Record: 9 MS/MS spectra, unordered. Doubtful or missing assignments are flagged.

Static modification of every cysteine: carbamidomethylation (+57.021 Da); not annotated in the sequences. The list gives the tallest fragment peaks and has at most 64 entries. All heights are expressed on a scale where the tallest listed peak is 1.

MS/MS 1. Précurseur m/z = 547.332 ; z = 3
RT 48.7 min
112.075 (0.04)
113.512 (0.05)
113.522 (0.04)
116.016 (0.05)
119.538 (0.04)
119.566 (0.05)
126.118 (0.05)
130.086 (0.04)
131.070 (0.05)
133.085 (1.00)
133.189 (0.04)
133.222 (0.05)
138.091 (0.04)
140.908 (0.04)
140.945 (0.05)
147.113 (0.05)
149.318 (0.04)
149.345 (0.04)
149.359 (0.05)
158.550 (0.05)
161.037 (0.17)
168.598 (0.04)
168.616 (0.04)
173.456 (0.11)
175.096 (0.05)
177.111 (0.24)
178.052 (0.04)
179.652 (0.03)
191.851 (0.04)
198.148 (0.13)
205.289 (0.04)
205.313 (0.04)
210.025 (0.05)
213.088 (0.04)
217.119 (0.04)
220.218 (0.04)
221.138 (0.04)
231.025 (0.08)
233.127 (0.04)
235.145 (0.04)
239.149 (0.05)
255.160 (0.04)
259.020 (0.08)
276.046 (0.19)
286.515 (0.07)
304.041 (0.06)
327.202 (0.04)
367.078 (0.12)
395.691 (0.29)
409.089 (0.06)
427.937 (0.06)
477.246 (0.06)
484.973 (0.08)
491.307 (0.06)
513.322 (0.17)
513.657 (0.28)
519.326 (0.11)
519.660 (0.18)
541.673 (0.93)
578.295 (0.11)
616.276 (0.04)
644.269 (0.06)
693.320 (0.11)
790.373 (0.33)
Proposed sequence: unassigned

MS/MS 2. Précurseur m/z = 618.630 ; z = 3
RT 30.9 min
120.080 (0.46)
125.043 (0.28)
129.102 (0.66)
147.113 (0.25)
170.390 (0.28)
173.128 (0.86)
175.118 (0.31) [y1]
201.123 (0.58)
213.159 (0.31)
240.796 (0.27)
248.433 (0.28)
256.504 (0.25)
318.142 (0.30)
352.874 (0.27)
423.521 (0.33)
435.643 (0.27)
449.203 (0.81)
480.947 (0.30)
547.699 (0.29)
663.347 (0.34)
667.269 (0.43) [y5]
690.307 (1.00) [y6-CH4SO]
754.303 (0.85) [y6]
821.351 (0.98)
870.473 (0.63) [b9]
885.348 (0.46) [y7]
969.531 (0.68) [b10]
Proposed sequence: KADLNLTGGVMSEDTM(ox)R [highly likely, 90%]
Explained intensity: 34%

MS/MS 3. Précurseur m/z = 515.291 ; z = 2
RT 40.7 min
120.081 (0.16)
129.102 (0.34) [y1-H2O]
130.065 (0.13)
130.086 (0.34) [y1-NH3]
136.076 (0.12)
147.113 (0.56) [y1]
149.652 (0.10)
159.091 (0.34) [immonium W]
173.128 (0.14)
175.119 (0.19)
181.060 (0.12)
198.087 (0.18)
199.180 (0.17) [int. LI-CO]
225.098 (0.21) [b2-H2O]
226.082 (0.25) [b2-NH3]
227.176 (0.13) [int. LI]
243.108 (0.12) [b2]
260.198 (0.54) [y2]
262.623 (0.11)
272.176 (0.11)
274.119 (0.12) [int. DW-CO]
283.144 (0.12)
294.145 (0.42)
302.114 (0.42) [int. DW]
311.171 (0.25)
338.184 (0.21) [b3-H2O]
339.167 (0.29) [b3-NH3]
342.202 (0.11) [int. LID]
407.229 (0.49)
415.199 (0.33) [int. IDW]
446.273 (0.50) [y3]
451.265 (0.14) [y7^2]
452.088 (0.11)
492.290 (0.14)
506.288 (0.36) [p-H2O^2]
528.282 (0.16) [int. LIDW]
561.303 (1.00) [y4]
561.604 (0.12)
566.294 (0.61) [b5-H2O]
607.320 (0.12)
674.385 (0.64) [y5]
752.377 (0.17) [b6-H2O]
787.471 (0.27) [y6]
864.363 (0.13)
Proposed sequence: QNLIDWLK [almost certain, 99%]
Explained intensity: 72%

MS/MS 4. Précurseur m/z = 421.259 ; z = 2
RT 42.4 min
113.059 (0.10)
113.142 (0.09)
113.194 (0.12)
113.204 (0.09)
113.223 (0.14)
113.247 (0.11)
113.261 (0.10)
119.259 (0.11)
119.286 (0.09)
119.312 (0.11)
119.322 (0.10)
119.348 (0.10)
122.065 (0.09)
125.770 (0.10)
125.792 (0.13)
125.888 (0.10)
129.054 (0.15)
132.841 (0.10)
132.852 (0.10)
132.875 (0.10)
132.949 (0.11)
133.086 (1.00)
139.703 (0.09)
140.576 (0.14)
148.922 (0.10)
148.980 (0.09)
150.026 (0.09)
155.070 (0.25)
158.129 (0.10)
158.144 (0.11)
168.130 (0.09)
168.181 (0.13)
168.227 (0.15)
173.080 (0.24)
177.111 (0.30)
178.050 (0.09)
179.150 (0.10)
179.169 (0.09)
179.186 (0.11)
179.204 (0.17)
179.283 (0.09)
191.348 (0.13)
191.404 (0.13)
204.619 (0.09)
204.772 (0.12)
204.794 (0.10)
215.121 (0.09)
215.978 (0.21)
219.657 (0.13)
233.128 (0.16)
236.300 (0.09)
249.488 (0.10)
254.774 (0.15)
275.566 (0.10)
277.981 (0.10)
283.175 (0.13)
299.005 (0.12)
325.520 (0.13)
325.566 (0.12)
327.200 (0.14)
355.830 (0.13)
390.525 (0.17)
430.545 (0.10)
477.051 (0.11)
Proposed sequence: no reliable match

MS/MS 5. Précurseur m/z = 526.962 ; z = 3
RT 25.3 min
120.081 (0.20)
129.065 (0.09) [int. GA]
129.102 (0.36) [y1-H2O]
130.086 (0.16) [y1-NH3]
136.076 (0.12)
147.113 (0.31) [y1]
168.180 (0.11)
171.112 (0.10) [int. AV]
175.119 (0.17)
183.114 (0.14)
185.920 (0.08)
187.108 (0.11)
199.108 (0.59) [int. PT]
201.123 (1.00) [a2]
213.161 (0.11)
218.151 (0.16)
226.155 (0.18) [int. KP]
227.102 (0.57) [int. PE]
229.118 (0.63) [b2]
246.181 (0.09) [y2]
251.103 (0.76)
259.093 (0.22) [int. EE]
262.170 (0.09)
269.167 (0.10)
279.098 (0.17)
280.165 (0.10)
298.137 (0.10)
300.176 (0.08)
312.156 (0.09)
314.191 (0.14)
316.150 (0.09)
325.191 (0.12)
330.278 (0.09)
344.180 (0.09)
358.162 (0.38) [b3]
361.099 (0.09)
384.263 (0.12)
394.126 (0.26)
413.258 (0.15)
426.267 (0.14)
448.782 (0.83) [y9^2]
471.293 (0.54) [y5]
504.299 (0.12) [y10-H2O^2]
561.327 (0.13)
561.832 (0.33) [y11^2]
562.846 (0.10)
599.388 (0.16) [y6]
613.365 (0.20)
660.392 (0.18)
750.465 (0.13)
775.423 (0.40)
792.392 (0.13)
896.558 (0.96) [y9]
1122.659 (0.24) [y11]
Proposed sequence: VEEVPEPTVKPGAVK [almost certain, 99%]
Explained intensity: 60%

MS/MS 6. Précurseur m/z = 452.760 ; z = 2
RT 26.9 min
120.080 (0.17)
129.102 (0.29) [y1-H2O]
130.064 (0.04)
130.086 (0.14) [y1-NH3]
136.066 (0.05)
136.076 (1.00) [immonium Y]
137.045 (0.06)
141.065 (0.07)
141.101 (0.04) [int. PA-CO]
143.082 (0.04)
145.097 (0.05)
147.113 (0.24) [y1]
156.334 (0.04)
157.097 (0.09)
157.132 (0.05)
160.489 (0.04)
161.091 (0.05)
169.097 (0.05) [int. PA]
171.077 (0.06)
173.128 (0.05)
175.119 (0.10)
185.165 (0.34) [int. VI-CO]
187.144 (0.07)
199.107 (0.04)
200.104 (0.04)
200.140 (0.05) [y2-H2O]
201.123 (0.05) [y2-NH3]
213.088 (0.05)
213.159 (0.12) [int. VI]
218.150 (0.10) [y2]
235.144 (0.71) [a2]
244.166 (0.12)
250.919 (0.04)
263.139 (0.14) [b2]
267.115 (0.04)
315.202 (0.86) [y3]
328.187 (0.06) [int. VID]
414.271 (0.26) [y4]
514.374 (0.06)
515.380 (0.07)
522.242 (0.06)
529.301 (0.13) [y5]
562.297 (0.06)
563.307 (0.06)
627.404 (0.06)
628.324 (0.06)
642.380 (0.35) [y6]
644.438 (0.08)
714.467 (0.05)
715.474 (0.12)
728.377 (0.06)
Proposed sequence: YVIDVPAK [almost certain, 98%]
Explained intensity: 70%

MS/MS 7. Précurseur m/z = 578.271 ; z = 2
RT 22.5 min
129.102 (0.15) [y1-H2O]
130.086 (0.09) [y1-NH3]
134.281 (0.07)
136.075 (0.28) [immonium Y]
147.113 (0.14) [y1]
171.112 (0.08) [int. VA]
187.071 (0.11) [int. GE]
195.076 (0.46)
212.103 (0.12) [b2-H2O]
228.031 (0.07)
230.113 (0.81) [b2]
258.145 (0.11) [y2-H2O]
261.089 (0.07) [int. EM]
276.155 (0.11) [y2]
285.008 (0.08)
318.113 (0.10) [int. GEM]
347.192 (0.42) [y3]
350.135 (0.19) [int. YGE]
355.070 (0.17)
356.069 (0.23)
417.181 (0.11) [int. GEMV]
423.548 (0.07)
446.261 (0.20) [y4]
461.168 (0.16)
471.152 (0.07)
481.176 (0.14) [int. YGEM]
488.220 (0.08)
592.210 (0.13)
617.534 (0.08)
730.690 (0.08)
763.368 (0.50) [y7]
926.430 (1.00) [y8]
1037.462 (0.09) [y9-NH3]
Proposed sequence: TQYGEMVAEK [almost certain, 98%]
Explained intensity: 73%

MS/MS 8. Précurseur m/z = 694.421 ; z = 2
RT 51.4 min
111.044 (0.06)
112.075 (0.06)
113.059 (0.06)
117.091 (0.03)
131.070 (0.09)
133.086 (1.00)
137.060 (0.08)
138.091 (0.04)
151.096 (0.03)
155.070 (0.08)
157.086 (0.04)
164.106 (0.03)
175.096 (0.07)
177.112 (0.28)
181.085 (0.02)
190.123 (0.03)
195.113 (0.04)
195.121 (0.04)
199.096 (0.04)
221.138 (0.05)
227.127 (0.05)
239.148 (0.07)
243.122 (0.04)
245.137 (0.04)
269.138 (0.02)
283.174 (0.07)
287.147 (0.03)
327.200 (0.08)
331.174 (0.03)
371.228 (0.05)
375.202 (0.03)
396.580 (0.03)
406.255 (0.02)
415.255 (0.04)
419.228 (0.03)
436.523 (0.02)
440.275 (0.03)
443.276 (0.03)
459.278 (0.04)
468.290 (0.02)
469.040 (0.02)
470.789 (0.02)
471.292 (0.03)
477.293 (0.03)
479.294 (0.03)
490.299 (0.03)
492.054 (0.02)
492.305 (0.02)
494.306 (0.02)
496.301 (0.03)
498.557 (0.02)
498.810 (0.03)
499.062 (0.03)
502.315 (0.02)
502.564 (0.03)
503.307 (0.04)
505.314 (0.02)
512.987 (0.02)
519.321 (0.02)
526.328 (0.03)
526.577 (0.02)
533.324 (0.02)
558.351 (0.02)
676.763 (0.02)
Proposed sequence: no reliable match

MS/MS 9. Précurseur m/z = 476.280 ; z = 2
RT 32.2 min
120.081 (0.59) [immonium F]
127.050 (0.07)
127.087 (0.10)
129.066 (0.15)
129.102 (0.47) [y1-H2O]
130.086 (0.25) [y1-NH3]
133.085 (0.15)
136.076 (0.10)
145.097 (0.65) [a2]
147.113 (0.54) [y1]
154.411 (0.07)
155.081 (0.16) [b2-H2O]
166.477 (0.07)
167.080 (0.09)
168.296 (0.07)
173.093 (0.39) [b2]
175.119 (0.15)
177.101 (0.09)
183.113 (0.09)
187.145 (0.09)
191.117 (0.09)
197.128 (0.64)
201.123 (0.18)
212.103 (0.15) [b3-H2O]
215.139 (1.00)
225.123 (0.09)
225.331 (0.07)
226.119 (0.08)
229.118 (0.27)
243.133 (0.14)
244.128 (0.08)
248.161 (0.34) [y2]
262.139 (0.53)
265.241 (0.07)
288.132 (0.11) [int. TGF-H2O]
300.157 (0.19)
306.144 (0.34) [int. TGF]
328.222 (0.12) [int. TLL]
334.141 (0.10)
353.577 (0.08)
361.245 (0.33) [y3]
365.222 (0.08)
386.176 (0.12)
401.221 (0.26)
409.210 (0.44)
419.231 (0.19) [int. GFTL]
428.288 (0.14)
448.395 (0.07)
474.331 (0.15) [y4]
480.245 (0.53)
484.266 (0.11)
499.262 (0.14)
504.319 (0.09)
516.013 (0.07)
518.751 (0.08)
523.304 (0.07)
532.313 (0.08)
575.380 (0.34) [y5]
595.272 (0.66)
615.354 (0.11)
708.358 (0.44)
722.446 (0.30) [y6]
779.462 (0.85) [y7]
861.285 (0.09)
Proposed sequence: ATGFTLLTK [almost certain, 99%]
Explained intensity: 43%

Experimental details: Proteins were digested with trypsin. Precursors were fragmented using HCD; instrument: Q Exactive HF.